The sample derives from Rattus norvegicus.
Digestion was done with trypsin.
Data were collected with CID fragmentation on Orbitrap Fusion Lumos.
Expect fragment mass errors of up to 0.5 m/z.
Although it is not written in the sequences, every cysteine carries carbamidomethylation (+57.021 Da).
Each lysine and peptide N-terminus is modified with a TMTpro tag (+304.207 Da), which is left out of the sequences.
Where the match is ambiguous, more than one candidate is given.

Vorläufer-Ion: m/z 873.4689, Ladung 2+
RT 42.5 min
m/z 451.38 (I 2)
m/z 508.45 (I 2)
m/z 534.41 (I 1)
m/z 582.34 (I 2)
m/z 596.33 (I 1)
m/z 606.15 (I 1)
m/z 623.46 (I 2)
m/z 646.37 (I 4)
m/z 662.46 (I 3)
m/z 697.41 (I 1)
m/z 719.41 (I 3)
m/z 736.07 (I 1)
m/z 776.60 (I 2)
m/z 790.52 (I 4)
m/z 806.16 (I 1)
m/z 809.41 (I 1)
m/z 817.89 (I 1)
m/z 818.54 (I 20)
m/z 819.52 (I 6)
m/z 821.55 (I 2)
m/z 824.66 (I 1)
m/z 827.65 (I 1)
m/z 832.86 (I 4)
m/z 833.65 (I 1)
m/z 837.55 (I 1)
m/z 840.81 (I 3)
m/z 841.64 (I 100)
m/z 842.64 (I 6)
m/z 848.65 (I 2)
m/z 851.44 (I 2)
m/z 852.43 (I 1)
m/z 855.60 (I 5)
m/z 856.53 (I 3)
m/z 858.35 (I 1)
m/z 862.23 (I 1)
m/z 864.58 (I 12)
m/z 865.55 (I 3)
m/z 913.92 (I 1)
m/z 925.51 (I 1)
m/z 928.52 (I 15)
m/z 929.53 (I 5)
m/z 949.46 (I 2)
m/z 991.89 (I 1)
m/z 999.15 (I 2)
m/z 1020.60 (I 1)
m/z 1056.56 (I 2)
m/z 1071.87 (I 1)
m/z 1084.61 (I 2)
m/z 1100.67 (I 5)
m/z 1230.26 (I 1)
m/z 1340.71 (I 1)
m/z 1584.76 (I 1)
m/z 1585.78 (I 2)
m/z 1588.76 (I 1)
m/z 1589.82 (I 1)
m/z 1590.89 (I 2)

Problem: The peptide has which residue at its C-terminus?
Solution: The residue is arginine (R).

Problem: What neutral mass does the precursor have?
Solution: 1744.923 Da, obtained as 2 × (m/z − 1.00728).

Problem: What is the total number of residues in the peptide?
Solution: Length: 13 residues.

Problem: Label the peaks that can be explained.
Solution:
y5	646.37
y8 +PGQ	928.52
b3 +TQQ	662.46
b4 +G	719.41
b5 +V	818.54
b8 +PGQ	1100.67
a5	790.52
precursor-H2O 2+	864.58
b5 M+1	819.52
y8 M+1	929.53

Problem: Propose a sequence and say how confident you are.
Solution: TQQGVPGQPM(ox)NLR
ID confidence: 0.99
Competing matches: none